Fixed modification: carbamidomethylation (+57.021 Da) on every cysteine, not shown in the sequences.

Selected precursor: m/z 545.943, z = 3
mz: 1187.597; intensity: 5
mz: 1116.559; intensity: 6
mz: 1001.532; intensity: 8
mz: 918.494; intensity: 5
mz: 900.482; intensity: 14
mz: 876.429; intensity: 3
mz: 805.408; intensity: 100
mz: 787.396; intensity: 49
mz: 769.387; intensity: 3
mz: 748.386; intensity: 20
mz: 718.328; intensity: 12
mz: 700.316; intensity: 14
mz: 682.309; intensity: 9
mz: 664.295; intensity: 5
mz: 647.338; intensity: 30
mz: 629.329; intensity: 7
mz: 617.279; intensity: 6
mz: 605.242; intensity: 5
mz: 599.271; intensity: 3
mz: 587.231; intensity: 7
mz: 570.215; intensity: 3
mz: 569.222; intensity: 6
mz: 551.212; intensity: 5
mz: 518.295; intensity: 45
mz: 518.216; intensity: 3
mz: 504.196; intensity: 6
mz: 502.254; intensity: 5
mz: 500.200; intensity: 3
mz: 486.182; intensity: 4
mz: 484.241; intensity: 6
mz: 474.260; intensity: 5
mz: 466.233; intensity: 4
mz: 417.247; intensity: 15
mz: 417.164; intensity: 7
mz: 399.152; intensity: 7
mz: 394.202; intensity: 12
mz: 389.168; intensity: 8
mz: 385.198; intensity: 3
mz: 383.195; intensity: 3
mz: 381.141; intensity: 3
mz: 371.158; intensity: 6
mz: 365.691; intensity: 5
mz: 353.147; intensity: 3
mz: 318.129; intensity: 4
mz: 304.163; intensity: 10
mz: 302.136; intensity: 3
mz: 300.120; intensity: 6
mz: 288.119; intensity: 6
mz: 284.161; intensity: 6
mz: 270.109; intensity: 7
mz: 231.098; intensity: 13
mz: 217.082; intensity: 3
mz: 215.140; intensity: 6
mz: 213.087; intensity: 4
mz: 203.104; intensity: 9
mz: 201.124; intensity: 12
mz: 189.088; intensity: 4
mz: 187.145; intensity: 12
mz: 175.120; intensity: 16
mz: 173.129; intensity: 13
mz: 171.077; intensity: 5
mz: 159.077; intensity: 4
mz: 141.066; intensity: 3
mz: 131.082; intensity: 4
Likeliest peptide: ISTQ(deam)ADTIGTETLER [secure, 99%]
Mods: deamidation on Q4
Formula: C67H114N18O29
Calculated monoisotopic mass: 1634.7999 Da
Explained intensity: 86%
Bonds covered: 11 of 14
Source protein: Hemoglobin subunit zeta (HBZ, P02008)
Precursor neutral mass: 1634.807 Da
Labelled peaks: 131.082: internal GT-CO, 141.066: internal GT-H2O, 159.077: internal GT, 171.077: internal ST-H2O, 173.129: a2, 175.120: y1, 187.145: internal TI-CO, 189.088: internal ST, 201.124: b2, 203.104: internal TQ(deam)-CO, 213.087: internal TQ(deam)-H2O, 215.140: internal TI, 217.082: internal DT, 231.098: internal TQ(deam), 270.109: internal ADT-H2O, 284.161: b3-H2O, 288.119: internal ADT, 300.120: internal STQ(deam)-H2O, 302.136: internal TQ(deam)A, 304.163: y2, 318.129: internal STQ(deam), 365.691: y6-H2O(2+), 389.168: internal STQ(deam)A, 394.202: y7-H2O(2+), 417.164: internal TQ(deam)AD, 417.247: y3, 474.260: a5, 484.241: b5-H2O, 502.254: b5, 518.295: y4, 599.271: b6-H2O, 617.279: b6, 629.329: y5-H2O, 647.338: y5, 700.316: b7-H2O, 718.328: b7, 748.386: y6, 787.396: y7-H2O, 805.408: y7, 900.482: y8-H2O, 918.494: y8, 1001.532: y9-H2O, 1116.559: y10-H2O, 1187.597: y11-H2O

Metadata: The sample comes from Homo sapiens. Enzyme used for proteolysis: trypsin. Peptides were fragmented with HCD.